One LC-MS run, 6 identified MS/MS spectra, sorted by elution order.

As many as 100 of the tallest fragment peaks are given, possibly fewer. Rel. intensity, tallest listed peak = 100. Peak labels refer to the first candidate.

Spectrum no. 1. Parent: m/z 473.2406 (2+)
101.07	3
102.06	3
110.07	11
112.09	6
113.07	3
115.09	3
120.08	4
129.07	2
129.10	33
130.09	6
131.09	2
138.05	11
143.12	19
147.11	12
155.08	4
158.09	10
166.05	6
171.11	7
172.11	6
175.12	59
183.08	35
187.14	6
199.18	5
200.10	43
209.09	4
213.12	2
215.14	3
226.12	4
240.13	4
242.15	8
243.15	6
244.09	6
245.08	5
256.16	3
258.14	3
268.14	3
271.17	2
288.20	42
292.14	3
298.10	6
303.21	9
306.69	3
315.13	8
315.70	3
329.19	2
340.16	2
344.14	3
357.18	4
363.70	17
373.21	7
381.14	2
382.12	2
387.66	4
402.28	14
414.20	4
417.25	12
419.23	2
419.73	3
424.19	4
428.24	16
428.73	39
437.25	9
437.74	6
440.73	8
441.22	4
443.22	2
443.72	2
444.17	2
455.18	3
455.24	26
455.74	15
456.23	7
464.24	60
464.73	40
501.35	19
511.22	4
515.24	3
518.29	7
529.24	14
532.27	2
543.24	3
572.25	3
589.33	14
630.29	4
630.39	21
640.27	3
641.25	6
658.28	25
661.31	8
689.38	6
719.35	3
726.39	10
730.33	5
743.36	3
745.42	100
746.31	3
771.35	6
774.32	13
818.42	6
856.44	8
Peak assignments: a1 = 101.07 | imm(E) = 102.06 | imm(R-NH3) = 112.09 | y1-NH3 = 158.09 | y1 = 175.12 | b2-NH3 = 268.14 | y2-NH3 = 271.17 | y2 = 288.20 | b3 = 414.20 | y3 = 417.25 | precursor-H2O++ = 464.24 | precursor-NH3++ = 464.73 | b4-H2O = 511.22 | y4-NH3 = 515.24 | b4 = 529.24 | y4 = 532.27 | a5 = 630.29 | b5-H2O = 640.27 | b5-NH3 = 641.25 | b5 = 658.28 | y5 = 661.31 | a6 = 743.36 | b6 = 771.35
Match: QREDELR - near certain, 99%
Error: -1.0 ppm; Neutral mass: 944.467 Da
Probable co-eluting peptide: AQDEVVKR/2 at m/z 472.76, with b2 = 200.10 | y2 = 303.21 | b3 = 315.13 | y3 = 402.28 | y4 = 501.35 | b5 = 543.24 | y5 = 630.39 | y6 = 745.42

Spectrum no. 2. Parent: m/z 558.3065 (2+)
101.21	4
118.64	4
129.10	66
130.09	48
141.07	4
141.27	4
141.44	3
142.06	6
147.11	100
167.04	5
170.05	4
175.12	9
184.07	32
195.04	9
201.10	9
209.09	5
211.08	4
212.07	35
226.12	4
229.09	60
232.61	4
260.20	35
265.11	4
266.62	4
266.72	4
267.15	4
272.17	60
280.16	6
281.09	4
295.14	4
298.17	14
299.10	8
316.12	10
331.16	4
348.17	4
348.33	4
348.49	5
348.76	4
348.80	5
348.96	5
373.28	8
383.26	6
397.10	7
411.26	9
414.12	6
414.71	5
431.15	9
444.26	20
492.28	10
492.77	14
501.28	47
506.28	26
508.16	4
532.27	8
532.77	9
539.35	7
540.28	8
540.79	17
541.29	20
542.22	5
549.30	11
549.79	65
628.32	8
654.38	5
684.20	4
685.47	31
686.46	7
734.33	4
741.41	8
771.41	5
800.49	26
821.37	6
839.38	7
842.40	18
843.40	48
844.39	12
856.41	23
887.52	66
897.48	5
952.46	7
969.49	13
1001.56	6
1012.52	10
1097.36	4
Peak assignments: y1-H2O = 129.10 | y1-NH3 = 130.09 | y1 = 147.11 | a2 = 201.10 | b2-H2O = 211.08 | b2-NH3 = 212.07 | b2 = 229.09 | y2 = 260.20 | int PSL-H2O = 280.16 | int PSL = 298.17 | b3-NH3 = 299.10 | b3 = 316.12 | int SDK = 331.16 | y3 = 373.28 | int PSLL = 411.26 | b4-NH3 = 414.12 | b4 = 431.15 | y8++ = 444.26 | y9-H2O++ = 492.28 | y9-NH3++ = 492.77 | y9++ = 501.28 | y5-H2O = 539.35 | b5-NH3 = 542.22 | precursor-H2O++ = 549.30 | precursor-NH3++ = 549.79 | y7 = 800.49 | b8-NH3 = 839.38 | b8 = 856.41 | y8 = 887.52 | b9-NH3 = 952.46 | b9 = 969.49 | y9 = 1001.56
Match: NNSDKPSLLK - near certain, 99%
Error: +0.2 ppm; Neutral mass: 1114.598 Da

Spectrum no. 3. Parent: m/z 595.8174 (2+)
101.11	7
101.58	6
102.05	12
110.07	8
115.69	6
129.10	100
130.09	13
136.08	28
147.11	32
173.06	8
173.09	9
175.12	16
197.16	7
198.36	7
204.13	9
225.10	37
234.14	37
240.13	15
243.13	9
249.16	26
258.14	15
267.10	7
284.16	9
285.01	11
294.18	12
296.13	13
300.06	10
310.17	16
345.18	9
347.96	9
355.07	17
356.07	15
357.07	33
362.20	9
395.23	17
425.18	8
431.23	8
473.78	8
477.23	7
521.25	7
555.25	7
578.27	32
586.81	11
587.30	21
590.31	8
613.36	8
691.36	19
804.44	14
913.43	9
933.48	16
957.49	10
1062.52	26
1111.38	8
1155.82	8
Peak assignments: a1 = 101.11 | imm(E) = 102.05 | y1-H2O = 129.10 | y1-NH3 = 130.09 | y1 = 147.11 | y2 = 234.14 | b2-H2O = 240.13 | b2 = 258.14 | y3-H2O = 345.18 | y5 = 521.25 | y6 = 578.27 | precursor-H2O++ = 586.81 | precursor-NH3++ = 587.30 | b5 = 613.36 | y7 = 691.36 | y8 = 804.44 | y9 = 933.48 | b9 = 957.49 | y10 = 1062.52
Match: KEELLGSAESK - near certain, 99%
Error: +1.0 ppm; Neutral mass: 1189.620 Da

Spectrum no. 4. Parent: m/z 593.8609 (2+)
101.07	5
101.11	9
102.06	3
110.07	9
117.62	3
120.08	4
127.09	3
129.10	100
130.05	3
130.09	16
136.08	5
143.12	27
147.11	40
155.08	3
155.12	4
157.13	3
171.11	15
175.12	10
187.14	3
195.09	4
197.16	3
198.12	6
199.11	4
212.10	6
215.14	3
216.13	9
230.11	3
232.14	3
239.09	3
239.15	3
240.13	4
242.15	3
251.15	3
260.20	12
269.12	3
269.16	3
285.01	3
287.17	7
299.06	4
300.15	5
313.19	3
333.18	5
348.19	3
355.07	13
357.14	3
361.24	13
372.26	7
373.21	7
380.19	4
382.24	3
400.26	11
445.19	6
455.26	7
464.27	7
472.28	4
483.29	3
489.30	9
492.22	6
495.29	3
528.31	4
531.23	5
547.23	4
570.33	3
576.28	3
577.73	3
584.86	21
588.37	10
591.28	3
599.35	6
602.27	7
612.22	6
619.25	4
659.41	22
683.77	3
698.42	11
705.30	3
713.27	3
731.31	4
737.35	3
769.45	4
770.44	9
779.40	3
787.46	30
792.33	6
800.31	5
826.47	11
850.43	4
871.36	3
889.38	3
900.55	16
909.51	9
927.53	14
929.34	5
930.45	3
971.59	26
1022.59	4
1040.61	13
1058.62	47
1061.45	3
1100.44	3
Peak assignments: imm(Q) = 101.07 | a1 = 101.11 | y1-H2O = 129.10 | y1-NH3 = 130.09 | int AV-CO = 143.12 | y1 = 147.11 | int AV = 171.11 | int TI-CO = 187.14 | b2-H2O = 198.12 | b2-NH3 = 199.11 | int QT-H2O = 212.10 | int TI = 215.14 | b2 = 216.13 | int QT = 230.11 | int IQ = 242.15 | y2 = 260.20 | b3-H2O = 269.16 | b3 = 287.17 | int AIQ = 313.19 | y3 = 361.24 | a4 = 372.26 | b4-H2O = 382.24 | b4 = 400.26 | b9-H2O++ = 455.26 | b9++ = 464.27 | y4-NH3 = 472.28 | y4 = 489.30 | b5 = 528.31 | y5 = 588.37 | b6 = 599.35 | y6 = 659.41 | b7 = 698.42 | y7-H2O = 769.45 | y7-NH3 = 770.44 | y7 = 787.46 | b8 = 826.47 | y8 = 900.55 | b9-H2O = 909.51 | b9 = 927.53 | y9 = 971.59 | b10-H2O = 1022.59 | b10 = 1040.61 | y10 = 1058.62
Match: KSAIQAVQTIK - near certain, 99%
Error: -0.7 ppm; Neutral mass: 1185.707 Da

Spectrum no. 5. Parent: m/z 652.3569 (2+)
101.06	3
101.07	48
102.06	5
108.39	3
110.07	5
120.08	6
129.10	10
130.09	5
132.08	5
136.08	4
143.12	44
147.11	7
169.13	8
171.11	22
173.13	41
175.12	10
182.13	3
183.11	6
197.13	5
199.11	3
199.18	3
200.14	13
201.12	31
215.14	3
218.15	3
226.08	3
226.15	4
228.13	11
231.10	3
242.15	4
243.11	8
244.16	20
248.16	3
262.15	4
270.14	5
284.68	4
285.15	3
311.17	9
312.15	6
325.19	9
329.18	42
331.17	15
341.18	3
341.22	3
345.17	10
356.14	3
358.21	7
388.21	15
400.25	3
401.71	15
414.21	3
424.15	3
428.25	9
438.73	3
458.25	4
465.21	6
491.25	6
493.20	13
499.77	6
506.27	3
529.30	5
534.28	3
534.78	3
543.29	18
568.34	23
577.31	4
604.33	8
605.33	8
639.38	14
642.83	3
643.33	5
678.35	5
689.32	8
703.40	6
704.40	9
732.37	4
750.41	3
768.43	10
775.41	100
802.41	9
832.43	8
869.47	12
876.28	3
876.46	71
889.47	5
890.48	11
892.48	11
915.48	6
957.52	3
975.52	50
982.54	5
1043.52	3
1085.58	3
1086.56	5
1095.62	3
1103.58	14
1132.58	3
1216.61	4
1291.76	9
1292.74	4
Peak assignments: imm(Q) = 101.07 | a2 = 173.13 | y1 = 175.12 | b2-H2O = 183.11 | int TP = 199.11 | int QV-CO = 200.14 | b2 = 201.12 | int QV = 228.13 | int LQ = 242.15 | y2 = 262.15 | int PTA = 270.14 | b3-H2O = 311.17 | b3-NH3 = 312.15 | b3 = 329.18 | y6-NH3++ = 331.17 | int LQV = 341.22 | y3-NH3 = 358.21 | y7++ = 388.21 | a4 = 400.25 | b4 = 428.25 | y8++ = 438.73 | y4 = 506.27 | b5 = 529.30 | y10-H2O++ = 543.29 | y5 = 577.31 | y6 = 678.35 | y7 = 775.41 | y8 = 876.46 | y9-H2O = 957.52 | y9 = 975.52 | y10-H2O = 1085.58 | y10-NH3 = 1086.56 | y10 = 1103.58
Match: SLQVTPTAMLSR - near certain, 99%
Error: +2.1 ppm; Neutral mass: 1302.699 Da
Probable co-eluting peptide: GINQWVLDQTK/2 at m/z 651.35, with y1 = 147.11 | b2 = 171.11 | y2 = 248.16 | b3 = 285.15 | y4 = 491.25 | y5 = 604.33 | y6 = 703.40 | y7 = 889.47

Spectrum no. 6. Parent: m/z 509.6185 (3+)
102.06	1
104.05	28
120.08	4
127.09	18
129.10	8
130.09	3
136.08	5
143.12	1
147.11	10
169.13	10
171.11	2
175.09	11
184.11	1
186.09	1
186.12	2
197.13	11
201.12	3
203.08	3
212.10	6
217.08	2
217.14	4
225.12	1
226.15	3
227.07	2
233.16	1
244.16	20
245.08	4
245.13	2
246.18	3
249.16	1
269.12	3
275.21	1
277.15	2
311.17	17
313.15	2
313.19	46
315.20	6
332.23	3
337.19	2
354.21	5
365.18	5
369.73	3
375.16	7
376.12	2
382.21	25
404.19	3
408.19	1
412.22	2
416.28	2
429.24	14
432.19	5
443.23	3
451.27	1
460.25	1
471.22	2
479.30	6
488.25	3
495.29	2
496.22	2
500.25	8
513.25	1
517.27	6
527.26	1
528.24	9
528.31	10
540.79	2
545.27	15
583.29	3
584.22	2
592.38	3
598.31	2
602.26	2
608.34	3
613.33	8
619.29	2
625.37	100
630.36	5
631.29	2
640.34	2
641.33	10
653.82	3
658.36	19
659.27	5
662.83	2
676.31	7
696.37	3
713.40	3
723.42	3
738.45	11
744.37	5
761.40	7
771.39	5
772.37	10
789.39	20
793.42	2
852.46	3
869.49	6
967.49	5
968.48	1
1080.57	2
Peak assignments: imm(M) = 104.05 | y1-H2O = 129.10 | y1-NH3 = 130.09 | imm(Y) = 136.08 | a2 = 143.12 | y1 = 147.11 | int PV-CO = 169.13 | b2 = 171.11 | int PN-CO = 184.11 | int NA = 186.09 | int PV = 197.13 | int PN = 212.10 | int LM-CO = 217.14 | y2-H2O = 226.15 | y2 = 244.16 | int LM = 245.13 | int YL-CO = 249.16 | int GPN = 269.12 | int YL = 277.15 | int PVN = 311.17 | y6++ = 313.19 | y3 = 315.20 | a4 = 354.21 | b4-NH3 = 365.18 | y7++ = 369.73 | int PNY = 375.16 | b4 = 382.21 | int YLM = 408.19 | y4-NH3 = 412.22 | y4 = 429.24 | int GPNY = 432.19 | int PNYL = 488.25 | a5 = 517.27 | b5-H2O = 527.26 | b5-NH3 = 528.24 | y5 = 528.31 | b5 = 545.27 | y6-NH3 = 608.34 | int PNYLM = 619.29 | y6 = 625.37 | a6 = 630.36 | b6-H2O = 640.34 | b6-NH3 = 641.33 | b6 = 658.36 | y7 = 738.45 | a7 = 761.40 | b7-H2O = 771.39 | b7-NH3 = 772.37 | b7 = 789.39 | y8-NH3 = 852.46 | y8 = 869.49
Match: LGPNYLMLPVNAPK - near certain, 99%
Error: +0.7 ppm; Neutral mass: 1525.834 Da

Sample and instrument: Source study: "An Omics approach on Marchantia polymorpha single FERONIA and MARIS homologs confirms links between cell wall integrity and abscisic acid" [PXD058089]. Biological source: Marchantia polymorpha. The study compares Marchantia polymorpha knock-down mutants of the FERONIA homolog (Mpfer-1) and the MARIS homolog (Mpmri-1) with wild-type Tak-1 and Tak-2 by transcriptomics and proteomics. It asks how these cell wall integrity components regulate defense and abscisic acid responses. Proteolysis: trypsin. Instrument = Q Exactive Plus; fragmentation = HCD.